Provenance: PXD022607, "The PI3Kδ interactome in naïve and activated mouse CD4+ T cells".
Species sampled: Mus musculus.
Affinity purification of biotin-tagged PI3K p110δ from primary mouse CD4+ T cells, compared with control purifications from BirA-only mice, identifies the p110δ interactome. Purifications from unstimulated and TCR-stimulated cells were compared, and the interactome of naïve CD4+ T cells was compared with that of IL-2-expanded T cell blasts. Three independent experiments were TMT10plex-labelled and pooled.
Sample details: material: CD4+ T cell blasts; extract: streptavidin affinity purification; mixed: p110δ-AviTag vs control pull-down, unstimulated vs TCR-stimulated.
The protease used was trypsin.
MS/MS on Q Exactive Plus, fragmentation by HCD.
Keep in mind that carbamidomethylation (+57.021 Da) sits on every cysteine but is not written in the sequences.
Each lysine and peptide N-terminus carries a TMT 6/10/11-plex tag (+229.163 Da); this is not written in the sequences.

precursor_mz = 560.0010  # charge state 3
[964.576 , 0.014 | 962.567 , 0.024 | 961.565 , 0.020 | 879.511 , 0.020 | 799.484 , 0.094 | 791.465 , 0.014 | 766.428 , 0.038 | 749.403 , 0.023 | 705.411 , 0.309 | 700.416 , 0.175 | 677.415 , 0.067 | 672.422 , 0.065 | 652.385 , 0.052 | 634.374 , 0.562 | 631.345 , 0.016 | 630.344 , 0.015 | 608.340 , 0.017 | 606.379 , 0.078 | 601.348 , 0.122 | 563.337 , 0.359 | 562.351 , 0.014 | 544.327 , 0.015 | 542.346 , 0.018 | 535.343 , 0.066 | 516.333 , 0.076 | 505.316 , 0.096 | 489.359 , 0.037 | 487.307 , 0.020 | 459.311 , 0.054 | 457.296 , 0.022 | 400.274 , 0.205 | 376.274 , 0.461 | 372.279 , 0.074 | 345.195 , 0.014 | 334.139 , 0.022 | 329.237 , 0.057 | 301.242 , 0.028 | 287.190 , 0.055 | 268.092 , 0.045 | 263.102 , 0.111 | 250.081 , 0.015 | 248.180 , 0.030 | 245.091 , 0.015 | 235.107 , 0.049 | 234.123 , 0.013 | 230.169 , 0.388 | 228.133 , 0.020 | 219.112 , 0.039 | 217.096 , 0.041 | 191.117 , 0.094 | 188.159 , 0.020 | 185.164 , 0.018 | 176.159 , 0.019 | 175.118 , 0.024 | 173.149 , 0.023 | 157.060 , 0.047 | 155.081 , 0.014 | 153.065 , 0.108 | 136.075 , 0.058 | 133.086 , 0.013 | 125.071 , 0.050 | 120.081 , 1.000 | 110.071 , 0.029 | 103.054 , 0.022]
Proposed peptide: VQSGVVINFEK
Match confidence: 0.99
Mods: only the fixed ones | Monoisotopic mass: 1676.9867 Da | Explained intensity: 58% | Bonds covered: 10 of 10 | Observed mass: 1676.981 Da | Order not shown by the fragments: none
Peaks accounted for:
imm(F): 120.081
internal IN: 228.133
tag ion: 230.169
a1+: 301.242
b1+: 329.237
y1+: 376.274
b2+: 457.296
y2-H2O+: 487.307
y2+: 505.316
a3+: 516.333
b3+: 544.327
b4+: 601.348
y3-H2O+: 634.374
y3+: 652.385
a5+: 672.422
b5+: 700.416
y4-NH3+: 749.403
y4+: 766.428
b6+: 799.484
y5+: 879.511